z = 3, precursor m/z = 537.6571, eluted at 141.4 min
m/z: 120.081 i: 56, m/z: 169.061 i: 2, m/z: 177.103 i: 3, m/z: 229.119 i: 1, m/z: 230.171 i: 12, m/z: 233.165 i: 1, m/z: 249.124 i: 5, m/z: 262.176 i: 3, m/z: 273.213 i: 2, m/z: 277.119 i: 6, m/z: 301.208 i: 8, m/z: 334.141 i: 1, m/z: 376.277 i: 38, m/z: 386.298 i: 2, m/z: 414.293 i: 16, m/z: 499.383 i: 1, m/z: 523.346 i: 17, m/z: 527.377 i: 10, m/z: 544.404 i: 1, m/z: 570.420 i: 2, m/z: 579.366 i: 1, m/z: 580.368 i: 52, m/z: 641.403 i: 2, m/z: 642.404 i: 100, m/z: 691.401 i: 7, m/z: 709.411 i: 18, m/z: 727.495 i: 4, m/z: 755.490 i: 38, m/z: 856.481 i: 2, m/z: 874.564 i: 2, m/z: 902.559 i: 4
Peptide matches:
* [TMT6plex]-ALIDLFEGFK[TMT6plex]: near certain, 99%
PTMs: a TMT 6/10/11-plex tag on the N-terminus and a TMT 6/10/11-plex tag on K10; Elemental formula: C72[13C]8H125N13[15N]2O19; Monoisotopic mass: 1609.9485 Da; Share of listed intensity explained: 97%; Bond coverage: 9 of 9; Organism: Drosophila melanogaster; Measured neutral mass: 1609.949 Da; Residues the ladder does not order: none
Identified fragments: 376.28 -> y_1; 523.35 -> y_2; 262.18 -> y_2²⁺; 580.37 -> y_3; 709.41 -> y_4; 856.48 -> y_5; 301.21 -> b_1; 414.29 -> b_2; 527.38 -> b_3; 642.40 -> b_4; 755.49 -> b_5; 902.56 -> b_6; 691.40 -> y_4-H2O; 273.21 -> a_1; 386.30 -> a_2; 499.38 -> a_3; 727.50 -> a_5; 874.56 -> a_6; 229.12 -> internal-ID; 249.12 -> internal-FE-CO; 277.12 -> internal-FE; 334.14 -> internal-FEG; 120.08 -> immonium F; 230.17 -> whole tag

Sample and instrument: The sample material stems from Drosophila melanogaster. Sample conditions: run type: fraction series; strain: w1118; material: thorax (skeletal muscle), male; mixed conditions: age 1 week and 8 weeks; fraction: 15. Digested with trypsin. Mass spectrometer Orbitrap Fusion, fragmentation HCD.